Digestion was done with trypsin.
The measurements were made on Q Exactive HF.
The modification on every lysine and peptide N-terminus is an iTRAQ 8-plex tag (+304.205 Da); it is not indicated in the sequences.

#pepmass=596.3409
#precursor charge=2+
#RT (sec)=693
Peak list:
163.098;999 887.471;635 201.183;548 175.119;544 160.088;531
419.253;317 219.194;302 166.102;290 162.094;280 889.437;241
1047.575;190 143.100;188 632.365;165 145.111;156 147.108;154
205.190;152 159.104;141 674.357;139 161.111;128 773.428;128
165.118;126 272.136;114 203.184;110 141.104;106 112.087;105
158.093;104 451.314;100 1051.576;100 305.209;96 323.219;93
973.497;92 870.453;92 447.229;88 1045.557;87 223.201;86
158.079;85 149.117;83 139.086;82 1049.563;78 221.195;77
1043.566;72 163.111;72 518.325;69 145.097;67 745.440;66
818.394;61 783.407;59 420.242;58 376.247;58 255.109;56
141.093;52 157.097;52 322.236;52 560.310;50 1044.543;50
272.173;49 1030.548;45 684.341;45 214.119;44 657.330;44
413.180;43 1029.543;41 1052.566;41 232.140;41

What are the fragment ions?
immonium R-NH3 112.087 | y1-NH3 158.093 | y1 175.119 | y2-NH3 272.136 | intact tag 305.209 | b1 419.253 | y4 447.229 | b2 518.325 | y5 560.310 | b3 632.365 | y6-NH3 657.330 | y6 674.357 | b4 745.440 | y7 773.428

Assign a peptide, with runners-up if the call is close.
NVNISANR - 99%

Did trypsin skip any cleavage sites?
Count: 0.

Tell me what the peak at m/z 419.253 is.
m/z 419.253, ion b1, the first residue (N), charge 1+.